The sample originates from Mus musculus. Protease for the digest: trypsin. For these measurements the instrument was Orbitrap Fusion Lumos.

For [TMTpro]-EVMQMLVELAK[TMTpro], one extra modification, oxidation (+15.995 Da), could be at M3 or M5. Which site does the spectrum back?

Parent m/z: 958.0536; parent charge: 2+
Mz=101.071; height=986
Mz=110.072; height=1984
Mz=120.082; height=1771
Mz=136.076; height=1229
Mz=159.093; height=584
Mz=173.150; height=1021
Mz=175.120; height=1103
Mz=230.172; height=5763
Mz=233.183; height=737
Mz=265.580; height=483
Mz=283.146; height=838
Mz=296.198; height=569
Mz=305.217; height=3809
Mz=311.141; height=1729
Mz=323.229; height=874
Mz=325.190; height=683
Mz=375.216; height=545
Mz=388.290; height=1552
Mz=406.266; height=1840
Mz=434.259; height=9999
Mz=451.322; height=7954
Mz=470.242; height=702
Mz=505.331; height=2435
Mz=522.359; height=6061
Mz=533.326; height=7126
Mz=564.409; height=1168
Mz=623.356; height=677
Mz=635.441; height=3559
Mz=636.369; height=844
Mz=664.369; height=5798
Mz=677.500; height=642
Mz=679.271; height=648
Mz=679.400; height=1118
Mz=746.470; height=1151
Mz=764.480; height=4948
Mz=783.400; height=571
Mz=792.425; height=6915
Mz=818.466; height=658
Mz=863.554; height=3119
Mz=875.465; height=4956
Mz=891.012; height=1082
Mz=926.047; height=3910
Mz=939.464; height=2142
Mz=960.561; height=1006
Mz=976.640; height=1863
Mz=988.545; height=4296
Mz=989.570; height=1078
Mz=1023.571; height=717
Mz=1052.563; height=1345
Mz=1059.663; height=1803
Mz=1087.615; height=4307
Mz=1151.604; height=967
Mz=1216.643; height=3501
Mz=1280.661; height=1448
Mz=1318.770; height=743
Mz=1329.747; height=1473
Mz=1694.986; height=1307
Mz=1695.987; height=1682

Fits M5, not M3: b(3) at 664.369 and b(4) at 792.425. site: M5 | peptide: [TMTpro]-EVMQM[Oxidation]LVELAK[TMTpro].

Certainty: 99%
Peaks accounted for:
- Q immonium, 101.071
- tag ion, 305.217
- a(1), 406.266
- b(1), 434.259
- y(1), 451.322
- a(2), 505.331
- y(2), 522.359
- b(2), 533.326
- y(3), 635.441
- a(3), 636.369
- b(3), 664.369
- y(4)-H2O, 746.470
- y(4), 764.480
- b(4), 792.425
- y(5), 863.554
- b(5)-CH4SO, 875.465
- p-CH4SO²⁺, 926.047
- b(5), 939.464
- y(6), 976.640
- b(6)-CH4SO, 988.545
- b(7)-CH4SO, 1087.615
- b(8), 1280.661
- y(9)-CH4SO, 1318.770
- b(9)-CH4SO, 1329.747